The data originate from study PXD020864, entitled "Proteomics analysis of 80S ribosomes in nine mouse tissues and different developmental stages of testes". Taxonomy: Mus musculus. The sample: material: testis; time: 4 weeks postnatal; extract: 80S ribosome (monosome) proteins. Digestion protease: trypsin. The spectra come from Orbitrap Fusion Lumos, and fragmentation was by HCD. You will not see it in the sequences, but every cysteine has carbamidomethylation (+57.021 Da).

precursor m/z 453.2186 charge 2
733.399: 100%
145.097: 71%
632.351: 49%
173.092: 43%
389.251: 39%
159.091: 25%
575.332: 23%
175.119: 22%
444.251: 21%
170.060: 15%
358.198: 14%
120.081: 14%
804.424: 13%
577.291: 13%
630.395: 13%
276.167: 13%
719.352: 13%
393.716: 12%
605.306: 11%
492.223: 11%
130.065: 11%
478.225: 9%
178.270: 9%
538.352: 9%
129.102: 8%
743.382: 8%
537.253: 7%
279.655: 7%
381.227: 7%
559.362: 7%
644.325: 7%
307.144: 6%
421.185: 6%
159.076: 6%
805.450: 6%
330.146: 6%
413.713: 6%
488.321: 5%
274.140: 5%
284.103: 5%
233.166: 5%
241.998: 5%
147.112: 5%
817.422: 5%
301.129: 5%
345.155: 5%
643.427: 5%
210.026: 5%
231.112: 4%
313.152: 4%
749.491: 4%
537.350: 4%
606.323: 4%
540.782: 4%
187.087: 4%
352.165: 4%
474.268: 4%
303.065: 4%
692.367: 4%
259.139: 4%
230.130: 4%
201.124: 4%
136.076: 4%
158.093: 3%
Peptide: WNLANCK
P(correct): 90%
PTMs: only the fixed ones
Calculated monoisotopic mass: 904.4225 Da
Error: +0.1 ppm
Explained intensity: 12%
Cleavages seen: 6 of 6
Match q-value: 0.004
Taxon: Mus musculus
Neutral mass: 904.423 Da
Stretches of unproven order: none
Fragment ions:
ion	m/z
y1-H2O	129.10
y1	147.11
immonium W	159.09
b2-NH3	284.10
b2	301.13
y2	307.14
y3	421.19
y4	492.22
y5	605.31
y6	719.35